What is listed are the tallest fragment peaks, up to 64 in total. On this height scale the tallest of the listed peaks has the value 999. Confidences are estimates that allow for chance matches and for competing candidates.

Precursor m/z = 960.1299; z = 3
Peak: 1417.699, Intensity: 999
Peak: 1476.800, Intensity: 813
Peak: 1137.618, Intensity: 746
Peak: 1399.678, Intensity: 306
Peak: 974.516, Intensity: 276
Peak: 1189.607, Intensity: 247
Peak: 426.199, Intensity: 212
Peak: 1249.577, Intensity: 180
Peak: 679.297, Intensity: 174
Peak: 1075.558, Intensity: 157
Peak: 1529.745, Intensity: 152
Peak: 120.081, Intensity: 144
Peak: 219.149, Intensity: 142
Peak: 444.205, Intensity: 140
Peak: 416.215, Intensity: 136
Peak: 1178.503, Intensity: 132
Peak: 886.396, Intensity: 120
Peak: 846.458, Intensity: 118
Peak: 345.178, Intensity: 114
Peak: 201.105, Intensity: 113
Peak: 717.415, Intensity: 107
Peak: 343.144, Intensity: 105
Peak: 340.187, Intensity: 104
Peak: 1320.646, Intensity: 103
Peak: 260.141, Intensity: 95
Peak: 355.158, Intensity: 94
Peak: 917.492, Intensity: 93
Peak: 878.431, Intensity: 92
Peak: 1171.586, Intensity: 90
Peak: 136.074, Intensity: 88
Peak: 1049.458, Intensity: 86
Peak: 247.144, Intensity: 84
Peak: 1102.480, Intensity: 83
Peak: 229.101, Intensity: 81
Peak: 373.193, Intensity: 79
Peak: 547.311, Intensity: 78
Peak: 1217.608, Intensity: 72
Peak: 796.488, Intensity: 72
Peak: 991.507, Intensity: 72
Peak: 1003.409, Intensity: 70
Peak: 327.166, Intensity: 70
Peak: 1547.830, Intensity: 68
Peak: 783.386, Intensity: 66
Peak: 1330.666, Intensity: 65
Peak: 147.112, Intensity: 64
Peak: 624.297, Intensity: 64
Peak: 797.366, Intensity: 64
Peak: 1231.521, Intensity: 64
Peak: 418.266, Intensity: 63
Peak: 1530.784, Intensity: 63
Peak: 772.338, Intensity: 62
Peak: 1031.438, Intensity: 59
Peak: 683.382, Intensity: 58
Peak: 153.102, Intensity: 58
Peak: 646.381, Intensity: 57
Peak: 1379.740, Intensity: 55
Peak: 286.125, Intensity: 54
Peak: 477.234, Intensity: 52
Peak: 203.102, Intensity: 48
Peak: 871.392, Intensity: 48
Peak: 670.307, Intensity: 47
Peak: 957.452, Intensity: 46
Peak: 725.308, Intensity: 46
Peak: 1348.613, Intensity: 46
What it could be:
1) FVTEFFDYEAVLPMNTGAEAVESALK (confident, 99%)
Elemental formula: C132H196N28O42S | Calculated mass: 2877.3783 Da | Precursor error: -3.6 ppm | Share of listed intensity explained: 48% | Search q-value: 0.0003 | Neutral mass: 2877.368 Da
Fragment ions: 147.112: y1 | 418.266: y4 | 547.311: y5 | 646.381: y6 | 717.415: y7 | 846.458: y8 | 917.492: y9 | 974.516: y10 | 1075.558: y11 | 1189.607: y12 | 1320.646: y13 | 1417.699: y14 | 1530.784: y15 | 247.144: b2 | 477.234: b4 | 624.297: b5 | 886.396: b7 | 1049.458: b8 | 1178.503: b9 | 1348.613: b11 | 1171.586: y12-H2O | 1399.678: y14-H2O | 1231.521: b10-H2O | 219.149: a2 | 201.105: internal-PM-CO | 229.101: internal-PM | 343.144: internal-PMN | 120.081: imm(F) | 136.074: imm(Y)

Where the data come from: Digestion enzyme: trypsin.